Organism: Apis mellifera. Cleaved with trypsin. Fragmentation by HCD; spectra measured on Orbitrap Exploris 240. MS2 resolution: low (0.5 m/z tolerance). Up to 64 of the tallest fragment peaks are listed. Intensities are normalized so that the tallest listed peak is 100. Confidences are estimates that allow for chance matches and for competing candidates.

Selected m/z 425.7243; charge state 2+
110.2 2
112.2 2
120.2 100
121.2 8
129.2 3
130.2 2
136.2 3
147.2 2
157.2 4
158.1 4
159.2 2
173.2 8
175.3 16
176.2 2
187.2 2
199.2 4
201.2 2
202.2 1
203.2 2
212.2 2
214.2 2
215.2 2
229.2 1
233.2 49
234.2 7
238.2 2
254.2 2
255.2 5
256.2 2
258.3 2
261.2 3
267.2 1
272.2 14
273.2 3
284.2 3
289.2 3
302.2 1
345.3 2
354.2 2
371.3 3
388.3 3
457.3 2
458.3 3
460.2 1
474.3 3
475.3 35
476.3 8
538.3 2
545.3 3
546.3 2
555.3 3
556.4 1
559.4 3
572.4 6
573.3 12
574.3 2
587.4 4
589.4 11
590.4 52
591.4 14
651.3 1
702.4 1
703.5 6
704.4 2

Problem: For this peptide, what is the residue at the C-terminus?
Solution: Lysine [K].

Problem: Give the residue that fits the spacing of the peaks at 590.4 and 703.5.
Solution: The step is 113.1; leucine or isoleucine (L/I) has residue mass 113.1 and matches it.

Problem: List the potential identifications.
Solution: {"FLQSNNK": "probable"}

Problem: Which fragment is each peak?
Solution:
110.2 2 ?
112.2 2 ?
120.2 100 ?
121.2 8 ?
129.2 3 y1-H2O
130.2 2 ?
136.2 3 ?
147.2 2 ?
157.2 4 ?
158.1 4 ?
159.2 2 ?
173.2 8 ?
175.3 16 ?
176.2 2 ?
187.2 2 ?
199.2 4 ?
201.2 2 ?
202.2 1 ?
203.2 2 ?
212.2 2 ?
214.2 2 ?
215.2 2 ?
229.2 1 ?
233.2 49 a2
234.2 7 ?
238.2 2 ?
254.2 2 ?
255.2 5 ?
256.2 2 ?
258.3 2 ?
261.2 3 ?
267.2 1 ?
272.2 14 ?
273.2 3 ?
284.2 3 ?
289.2 3 ?
302.2 1 ?
345.3 2 ?
354.2 2 ?
371.3 3 b3-H2O
388.3 3 ?
457.3 2 ?
458.3 3 b4-H2O
460.2 1 ?
474.3 3 ?
475.3 35 ?
476.3 8 ?
538.3 2 ?
545.3 3 ?
546.3 2 ?
555.3 3 ?
556.4 1 ?
559.4 3 ?
572.4 6 ?
573.3 12 b5-NH3 or y5-NH3
574.3 2 ?
587.4 4 ?
589.4 11 ?
590.4 52 y5
591.4 14 y5 isotope
651.3 1 ?
702.4 1 ?
703.5 6 y6
704.4 2 ?